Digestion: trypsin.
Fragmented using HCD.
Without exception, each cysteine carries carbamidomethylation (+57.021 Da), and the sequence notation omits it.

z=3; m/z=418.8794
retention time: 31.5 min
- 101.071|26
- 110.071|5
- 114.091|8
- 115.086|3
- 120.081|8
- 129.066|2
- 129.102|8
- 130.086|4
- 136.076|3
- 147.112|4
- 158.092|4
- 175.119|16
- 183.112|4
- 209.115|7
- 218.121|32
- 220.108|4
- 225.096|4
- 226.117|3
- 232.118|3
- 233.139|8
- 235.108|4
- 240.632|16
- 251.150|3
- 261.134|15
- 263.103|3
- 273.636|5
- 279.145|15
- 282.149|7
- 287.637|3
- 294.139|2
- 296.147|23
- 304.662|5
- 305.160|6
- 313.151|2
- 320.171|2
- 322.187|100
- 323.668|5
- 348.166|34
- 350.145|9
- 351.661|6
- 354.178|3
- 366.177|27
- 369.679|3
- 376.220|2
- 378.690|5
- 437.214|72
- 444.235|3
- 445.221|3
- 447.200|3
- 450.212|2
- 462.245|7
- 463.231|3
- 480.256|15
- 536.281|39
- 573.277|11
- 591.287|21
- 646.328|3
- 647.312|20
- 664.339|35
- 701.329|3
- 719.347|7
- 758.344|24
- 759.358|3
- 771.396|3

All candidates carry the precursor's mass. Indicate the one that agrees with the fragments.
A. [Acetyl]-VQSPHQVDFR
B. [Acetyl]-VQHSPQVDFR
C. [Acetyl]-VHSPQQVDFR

Option C. Matched b and y ions by option: 8 for A, 8 for B and 12 for C.

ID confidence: firm, 99%
Peak assignments: 175.119: y1, 322.187: y2, 437.214: y3, 536.281: y4, 664.339: y5, 279.145: b2, 366.177: b3, 463.231: b4, 232.118: b4²⁺, 591.287: b5, 296.147: b5²⁺, 719.347: b6, 158.092: y1-NH3, 305.160: y2-NH3, 646.328: y5-H2O, 647.312: y5-NH3, 323.668: y5-H2O²⁺, 261.134: b2-H2O, 348.166: b3-H2O, 445.221: b4-H2O, 573.277: b5-H2O, 287.637: b5-NH3²⁺, 701.329: b6-H2O, 351.661: b6-NH3²⁺, 114.091: a1, 251.150: a2, 225.096: internal HS, 226.117: internal PQ, 235.108: internal DF-CO, 263.103: internal DF, 313.151: internal SPQ, 354.178: internal PQQ, 450.212: internal HSPQ, 101.071: Imm-Q, 110.071: Imm-H, 120.081: Imm-F